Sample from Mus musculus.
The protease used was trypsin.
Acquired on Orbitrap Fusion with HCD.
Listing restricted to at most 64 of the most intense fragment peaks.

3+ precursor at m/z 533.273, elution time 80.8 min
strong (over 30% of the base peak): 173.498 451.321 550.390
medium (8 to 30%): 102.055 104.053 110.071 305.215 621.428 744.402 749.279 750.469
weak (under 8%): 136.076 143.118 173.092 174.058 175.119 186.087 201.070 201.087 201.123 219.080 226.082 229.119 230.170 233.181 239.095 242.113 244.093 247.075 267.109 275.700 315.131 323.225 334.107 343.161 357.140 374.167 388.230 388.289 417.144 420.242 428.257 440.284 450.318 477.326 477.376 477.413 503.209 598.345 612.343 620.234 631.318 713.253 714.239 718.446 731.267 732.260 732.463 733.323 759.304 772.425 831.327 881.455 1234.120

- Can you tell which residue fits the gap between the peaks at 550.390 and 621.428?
  The match is alanine (A): gap 71.038, residue mass 71.037.

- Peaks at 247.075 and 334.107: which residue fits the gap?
  Taking the difference yields 87.032, in agreement with serine (S), residue mass 87.032.

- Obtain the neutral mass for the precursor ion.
  The value is 1596.797 Da, the product of (m/z − 1.00728) and 3.

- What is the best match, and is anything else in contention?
  MDSTANEVEAVK(+304.21) (very strong, 99%)

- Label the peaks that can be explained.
  y1 (451.321); y2 (550.390); y2^2 (275.700); y3 (621.428); y4 (750.469); b2 (247.075); b3 (334.107); b6 (620.234); b7 (749.279); y4-H2O (732.463); b4-H2O (417.144); b7-H2O (731.267); b7-NH3 (732.260); b8-NH3 (831.327); a2 (219.080); int. TA (173.092); int. AN (186.087); int. EA (201.087); int. EV-CO (201.123); int. NE-H2O (226.082); int. EV (229.119); int. NE (244.093); int. ANE (315.131); int. NEV (343.161); int. STAN (374.167); imm. E (102.055); imm. M (104.053); tag ion (305.215)

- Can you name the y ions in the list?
  y1, y2, y3 and y4.